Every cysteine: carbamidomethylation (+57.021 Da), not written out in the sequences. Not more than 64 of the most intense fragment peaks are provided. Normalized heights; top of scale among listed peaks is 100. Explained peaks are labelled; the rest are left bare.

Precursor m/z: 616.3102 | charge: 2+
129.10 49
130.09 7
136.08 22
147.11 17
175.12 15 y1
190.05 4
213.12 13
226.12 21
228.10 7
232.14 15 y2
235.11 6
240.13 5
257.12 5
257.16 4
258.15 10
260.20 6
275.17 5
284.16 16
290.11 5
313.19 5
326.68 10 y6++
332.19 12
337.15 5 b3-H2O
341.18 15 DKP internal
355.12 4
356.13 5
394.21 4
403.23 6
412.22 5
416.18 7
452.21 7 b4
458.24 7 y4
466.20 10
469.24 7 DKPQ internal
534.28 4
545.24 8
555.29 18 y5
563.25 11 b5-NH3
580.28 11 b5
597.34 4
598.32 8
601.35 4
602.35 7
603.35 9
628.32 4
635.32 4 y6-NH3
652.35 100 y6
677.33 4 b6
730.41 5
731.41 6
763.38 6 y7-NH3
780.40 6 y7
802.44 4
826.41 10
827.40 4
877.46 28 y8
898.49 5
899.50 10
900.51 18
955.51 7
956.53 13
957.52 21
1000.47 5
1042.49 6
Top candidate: [Glu->pyro-Glu]-EDKPQPPPEGR (prob. 0.75)
Precursor neutral mass: 1230.606 Da

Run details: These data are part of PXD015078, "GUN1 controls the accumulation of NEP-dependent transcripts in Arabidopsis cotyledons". Taxonomy: Arabidopsis thaliana. Enzyme used for proteolysis: trypsin. MS instrument: Q Exactive.